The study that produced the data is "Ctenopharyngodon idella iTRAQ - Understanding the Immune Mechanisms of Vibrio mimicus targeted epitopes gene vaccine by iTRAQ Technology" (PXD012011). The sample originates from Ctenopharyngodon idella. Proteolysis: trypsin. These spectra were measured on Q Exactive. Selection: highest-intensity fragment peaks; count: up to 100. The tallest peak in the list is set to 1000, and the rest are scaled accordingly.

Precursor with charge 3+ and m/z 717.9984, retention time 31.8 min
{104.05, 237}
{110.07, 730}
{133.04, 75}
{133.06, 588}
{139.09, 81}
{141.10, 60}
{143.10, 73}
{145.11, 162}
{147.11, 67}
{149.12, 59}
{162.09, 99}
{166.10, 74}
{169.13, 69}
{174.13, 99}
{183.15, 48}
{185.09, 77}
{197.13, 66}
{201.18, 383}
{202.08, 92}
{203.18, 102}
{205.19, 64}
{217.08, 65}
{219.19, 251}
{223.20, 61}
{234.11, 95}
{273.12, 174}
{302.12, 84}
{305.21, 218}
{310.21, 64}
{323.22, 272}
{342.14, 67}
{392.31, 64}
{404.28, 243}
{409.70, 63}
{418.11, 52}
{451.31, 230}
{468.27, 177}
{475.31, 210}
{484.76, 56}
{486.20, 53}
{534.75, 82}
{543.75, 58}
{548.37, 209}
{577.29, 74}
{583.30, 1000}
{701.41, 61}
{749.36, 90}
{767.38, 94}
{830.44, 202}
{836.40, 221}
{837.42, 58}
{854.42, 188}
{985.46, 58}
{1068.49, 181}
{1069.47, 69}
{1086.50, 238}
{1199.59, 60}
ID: [+304.2054]-YDPSSMTIVSNASC[+57.0215]TTN
Assignment confidence: confident
Monoisotopic mass: 2150.9767 Da; Matched intensity: 39%; Bonds covered: 9 of 16; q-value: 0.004; Cleavage: one end was not made by the enzyme; Residues whose order the peaks leave open: P3-S4, V9-T15
Marked peaks:
133.06	y1
234.11	y2
468.27	b1
583.30	b2
767.38	b4
854.42	b5
985.46	b6
1086.50	b7
1199.59	b8
217.08	y2-NH3
836.40	b5-H2O
1068.49	b7-H2O
273.12	int(SNA)
104.05	immonium M
133.04	immonium C(cam)